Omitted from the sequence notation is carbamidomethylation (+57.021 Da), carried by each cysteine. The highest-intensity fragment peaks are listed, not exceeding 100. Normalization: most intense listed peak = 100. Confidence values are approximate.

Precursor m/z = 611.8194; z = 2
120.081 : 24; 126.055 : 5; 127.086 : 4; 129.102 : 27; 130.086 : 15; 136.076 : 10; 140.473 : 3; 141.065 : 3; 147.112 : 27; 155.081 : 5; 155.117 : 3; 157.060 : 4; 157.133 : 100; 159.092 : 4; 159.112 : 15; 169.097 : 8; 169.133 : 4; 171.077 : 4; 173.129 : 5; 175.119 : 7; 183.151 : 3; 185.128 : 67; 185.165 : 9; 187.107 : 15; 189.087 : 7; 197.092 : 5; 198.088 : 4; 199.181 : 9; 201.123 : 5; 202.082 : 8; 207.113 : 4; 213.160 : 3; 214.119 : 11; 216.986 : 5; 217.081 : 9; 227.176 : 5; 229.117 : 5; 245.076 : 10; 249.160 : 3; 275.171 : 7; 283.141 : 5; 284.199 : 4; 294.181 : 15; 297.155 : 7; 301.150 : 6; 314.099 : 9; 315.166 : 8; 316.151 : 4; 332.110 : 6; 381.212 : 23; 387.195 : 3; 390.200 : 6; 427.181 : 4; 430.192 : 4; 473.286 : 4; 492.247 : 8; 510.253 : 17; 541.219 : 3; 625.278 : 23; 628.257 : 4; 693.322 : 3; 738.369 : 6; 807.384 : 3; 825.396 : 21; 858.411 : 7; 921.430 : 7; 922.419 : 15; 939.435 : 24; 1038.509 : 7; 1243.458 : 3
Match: ALVNSIDESFK (confidence 0.99)
Mods: none; Precursor error: +0.1 ppm; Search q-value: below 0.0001; Source protein: Ferrochelatase (hemH, B4F1Q1); Location: 171-181; Species: Proteus mirabilis; Order not fixed by the main ion series: A1-L2
Interpreted peaks: y1 (147.11); y2 (294.18); y3 (381.21); y4 (510.25); y5 (625.28); y6 (738.37); y7 (825.40); y8 (939.44); y9 (1038.51); b2 (185.13); b3 (284.20); y1-H2O (129.10); y1-NH3 (130.09); y4-H2O (492.25); y7-H2O (807.38); y8-H2O (921.43); y8-NH3 (922.42); a2 (157.13); SI-CO internal (173.13); LV-CO internal (185.17); ES-CO internal (189.09); SI internal (201.12); NS internal (202.08); LV internal (213.16); VN internal (214.12); ES internal (217.08); ID internal (229.12); DE internal (245.08); VNS-H2O internal (283.14); NSI-H2O internal (297.16); VNS internal (301.15); DES-H2O internal (314.10); NSI internal (315.17); SID internal (316.15); DES internal (332.11); NSID internal (430.19); immonium F (120.08)

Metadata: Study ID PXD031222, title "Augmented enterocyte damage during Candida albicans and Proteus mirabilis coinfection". Organisms in this study: Candida albicans and Proteus mirabilis HI4320. The sample: strain: HI4320; medium: KBM cell culture medium; treatment: none (unconditioned medium); time: 5 h. The proteins were cleaved with trypsin. For these measurements the instrument was Q Exactive HF.